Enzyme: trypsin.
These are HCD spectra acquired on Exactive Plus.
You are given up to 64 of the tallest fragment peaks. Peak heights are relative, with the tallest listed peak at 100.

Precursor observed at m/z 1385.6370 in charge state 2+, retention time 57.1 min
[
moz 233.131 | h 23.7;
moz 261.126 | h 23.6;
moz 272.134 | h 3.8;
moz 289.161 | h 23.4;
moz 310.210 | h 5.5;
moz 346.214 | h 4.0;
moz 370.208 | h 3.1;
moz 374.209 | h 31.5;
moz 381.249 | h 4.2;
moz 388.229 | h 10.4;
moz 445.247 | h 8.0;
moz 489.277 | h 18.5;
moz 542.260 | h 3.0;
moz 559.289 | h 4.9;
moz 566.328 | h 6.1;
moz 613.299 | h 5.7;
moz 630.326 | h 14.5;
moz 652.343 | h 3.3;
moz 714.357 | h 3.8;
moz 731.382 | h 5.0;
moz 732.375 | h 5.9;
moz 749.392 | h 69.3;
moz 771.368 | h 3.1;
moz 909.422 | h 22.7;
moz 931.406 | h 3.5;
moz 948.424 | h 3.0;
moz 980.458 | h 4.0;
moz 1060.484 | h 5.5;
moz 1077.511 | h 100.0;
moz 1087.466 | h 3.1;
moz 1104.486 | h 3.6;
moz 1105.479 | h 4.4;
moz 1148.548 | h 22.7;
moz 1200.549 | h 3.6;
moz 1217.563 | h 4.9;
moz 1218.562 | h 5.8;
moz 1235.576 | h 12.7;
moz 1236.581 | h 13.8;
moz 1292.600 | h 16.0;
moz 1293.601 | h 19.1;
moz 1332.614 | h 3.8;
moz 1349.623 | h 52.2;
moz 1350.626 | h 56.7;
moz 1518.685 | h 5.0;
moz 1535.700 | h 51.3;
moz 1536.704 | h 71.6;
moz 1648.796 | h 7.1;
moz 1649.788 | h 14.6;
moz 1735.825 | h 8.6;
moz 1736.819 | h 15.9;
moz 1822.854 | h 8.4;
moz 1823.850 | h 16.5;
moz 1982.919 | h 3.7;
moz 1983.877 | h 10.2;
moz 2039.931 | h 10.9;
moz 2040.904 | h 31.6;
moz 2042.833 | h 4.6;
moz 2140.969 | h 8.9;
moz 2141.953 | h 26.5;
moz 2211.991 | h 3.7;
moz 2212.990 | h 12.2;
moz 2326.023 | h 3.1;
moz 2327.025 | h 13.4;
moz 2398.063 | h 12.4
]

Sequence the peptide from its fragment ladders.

Neutral precursor mass: 2769.259 Da, from m/z 1385.6370 at charge 2+.

y series, read from the C-terminus, beginning at water plus a proton (19.018):
y2 289.161: +270.143 = a gap (could be N + R, in either order)
y3 388.229: +99.068 = V
y4 489.277: +101.048 = T
y5 652.343: +163.066 = Y
y6 749.392: +97.049 = P
y7 909.422: +160.030 = C(+57.02)
y8 980.458: +71.036 = A
y9 1077.511: +97.053 = P
y10 1148.548: +71.037 = A
y12 1292.600: +144.052 = a gap (could be G + S, in either order)
y13 1349.623: +57.023 = G
y15 1648.796: +299.173 = a gap (could be L/I + W, in either order)
y16 1735.825: +87.029 = S
y17 1822.854: +87.029 = S
y(n) 2211.991: +389.137 = an unresolved gap
y(n) 2326.023: +114.032 = N
What is left from the last y ion to MH+: 444.24 = an unresolved gap

b series, N-terminal residue first, counted from a proton (1.007):
b2 261.126: +260.119 = a gap (could be L/I + M(+15.99), or P + Y, in either order)
b3 374.209: +113.083 = L/I
b4 445.247: +71.038 = A
b5 559.289: +114.042 = N
b6 630.326: +71.037 = A
b(n) 948.424: +318.098 = an unresolved gap
b(n) 1235.576: +287.152 = a gap (could be M + R, in either order)
b(n) 1535.700: +300.124 = a gap (could be H + Y, or N + W, in either order)

The complement of y 1648.796 lies 113.10 from b 1235.576: L/I
The complement of y 1349.623 lies 186.07 from b 1235.576: W
The complement of y 1292.600 lies 57.03 from b 1535.700: G
The complement of y 1148.548 lies 87.03 from b 1535.700: S

What the steps support is {260.119}LANA{318.098}SSLWGGSAPAC(cam)PYTV{270.143}; they leave the rest open. L is written for L/I.

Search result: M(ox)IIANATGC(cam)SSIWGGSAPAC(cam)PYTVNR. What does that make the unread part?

260.119 = M(ox)I (calculated 260.119)
318.098 = TGC(cam) (calculated 318.100)
270.143 = NR (calculated 270.144)
The peptide's calculated mass is 2769.267 Da.

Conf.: secure
Ion assignments: 233.131 (a2) | 261.126 (b2) | 272.134 (y2-NH3) | 289.161 (y2) | 310.210 (b3-CH4SO) | 346.214 (a3) | 370.208 (int IANA) | 374.209 (b3) | 381.249 (b4-CH4SO) | 388.229 (y3) | 445.247 (b4) | 489.277 (y4) | 542.260 (b5-NH3) | 559.289 (b5) | 566.328 (b6-CH4SO) | 613.299 (b6-NH3) | 630.326 (b6) | 652.343 (y5) | 749.392 (y6) | 771.368 (b8-NH3) | 909.422 (y7) | 931.406 (b9-NH3) | 948.424 (b9) | 980.458 (y8) | 1060.484 (y9-NH3) | 1077.511 (y9) | 1104.486 (b11-H2O) | 1148.548 (y10) | 1217.563 (b12-H2O) | 1218.562 (b12-H2O 13C) | 1235.576 (b12) | 1236.581 (b12 13C) | 1292.600 (y12) | 1293.601 (y12 13C) | 1349.623 (y13) | 1350.626 (y13 13C) | 1535.700 (b15) | 1536.704 (b15 13C) | 1648.796 (y15) | 1735.825 (y16) | 1736.819 (y16 13C) | 1822.854 (y17) | 1823.850 (y17 13C) | 2211.991 (y21) | 2326.023 (y22)